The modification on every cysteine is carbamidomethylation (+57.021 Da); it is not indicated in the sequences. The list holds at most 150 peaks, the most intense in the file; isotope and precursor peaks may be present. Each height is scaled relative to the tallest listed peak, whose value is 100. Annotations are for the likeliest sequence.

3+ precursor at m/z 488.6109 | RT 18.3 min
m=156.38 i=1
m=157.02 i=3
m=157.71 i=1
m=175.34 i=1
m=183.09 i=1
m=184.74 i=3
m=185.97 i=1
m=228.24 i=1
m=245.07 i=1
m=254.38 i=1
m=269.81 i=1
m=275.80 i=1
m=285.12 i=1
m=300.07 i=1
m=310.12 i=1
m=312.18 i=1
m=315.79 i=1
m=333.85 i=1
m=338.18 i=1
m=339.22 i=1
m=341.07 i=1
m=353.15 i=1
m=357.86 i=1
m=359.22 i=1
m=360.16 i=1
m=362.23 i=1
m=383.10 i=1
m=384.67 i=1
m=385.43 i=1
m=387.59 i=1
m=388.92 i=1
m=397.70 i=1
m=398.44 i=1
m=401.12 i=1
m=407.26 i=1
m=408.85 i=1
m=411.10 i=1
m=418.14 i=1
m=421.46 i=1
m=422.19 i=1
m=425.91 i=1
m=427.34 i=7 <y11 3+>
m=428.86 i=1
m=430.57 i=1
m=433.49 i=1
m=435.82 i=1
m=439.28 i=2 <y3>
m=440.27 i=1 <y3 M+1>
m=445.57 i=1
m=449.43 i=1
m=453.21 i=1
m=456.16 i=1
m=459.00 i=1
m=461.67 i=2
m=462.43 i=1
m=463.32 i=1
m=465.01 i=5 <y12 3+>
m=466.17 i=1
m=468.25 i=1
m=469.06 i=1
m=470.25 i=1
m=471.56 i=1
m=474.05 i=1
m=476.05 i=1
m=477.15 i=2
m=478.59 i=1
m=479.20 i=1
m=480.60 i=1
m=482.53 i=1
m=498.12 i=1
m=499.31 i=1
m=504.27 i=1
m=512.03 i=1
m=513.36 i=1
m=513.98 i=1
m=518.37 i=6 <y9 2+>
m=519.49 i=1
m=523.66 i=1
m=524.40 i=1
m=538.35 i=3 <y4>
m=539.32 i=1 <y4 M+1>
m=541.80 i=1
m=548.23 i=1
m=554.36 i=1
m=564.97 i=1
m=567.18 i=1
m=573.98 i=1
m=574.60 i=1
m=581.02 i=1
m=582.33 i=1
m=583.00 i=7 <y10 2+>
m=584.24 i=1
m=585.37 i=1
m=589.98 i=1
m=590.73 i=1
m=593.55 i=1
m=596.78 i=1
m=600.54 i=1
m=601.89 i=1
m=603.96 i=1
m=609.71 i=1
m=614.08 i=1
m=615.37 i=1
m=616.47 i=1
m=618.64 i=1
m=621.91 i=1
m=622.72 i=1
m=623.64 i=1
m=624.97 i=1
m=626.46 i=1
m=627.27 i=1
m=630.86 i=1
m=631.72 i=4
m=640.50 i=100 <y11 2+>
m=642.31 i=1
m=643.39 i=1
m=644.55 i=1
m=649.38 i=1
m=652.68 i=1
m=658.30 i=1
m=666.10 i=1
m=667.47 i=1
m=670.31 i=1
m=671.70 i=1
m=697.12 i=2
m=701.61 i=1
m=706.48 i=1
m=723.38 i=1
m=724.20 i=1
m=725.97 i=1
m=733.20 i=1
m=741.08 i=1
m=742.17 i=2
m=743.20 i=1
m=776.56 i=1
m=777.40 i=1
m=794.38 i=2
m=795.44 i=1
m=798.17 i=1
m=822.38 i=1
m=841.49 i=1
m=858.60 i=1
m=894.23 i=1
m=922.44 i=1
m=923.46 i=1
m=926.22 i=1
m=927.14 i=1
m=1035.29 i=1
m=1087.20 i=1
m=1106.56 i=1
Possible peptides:
#1 AIDEIKAGKVTYR (prob. 99%)
Elemental formula: C65H110N18O20
Matched intensity: 72%
Bond coverage: 6 of 12
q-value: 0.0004
From protein: Large ribosomal subunit protein uL1 (rplA, A0A2T5IJB3)
Position in protein: 152-164
Precursor neutral mass: 1462.811 Da

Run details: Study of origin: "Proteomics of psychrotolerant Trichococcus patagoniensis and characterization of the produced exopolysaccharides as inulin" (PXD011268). Sample species: Trichococcus patagoniensis. Experimental condition: strain: DSM 18806T; material: cells; treatment: growth at 30 °C; extract: French press lysate, in-gel tryptic digest; fraction: gel slice c. Protease used: trypsin. Acquisition details: instrument LTQ Orbitrap, fragmentation CID. Expect fragment mass errors of up to 0.5 m/z.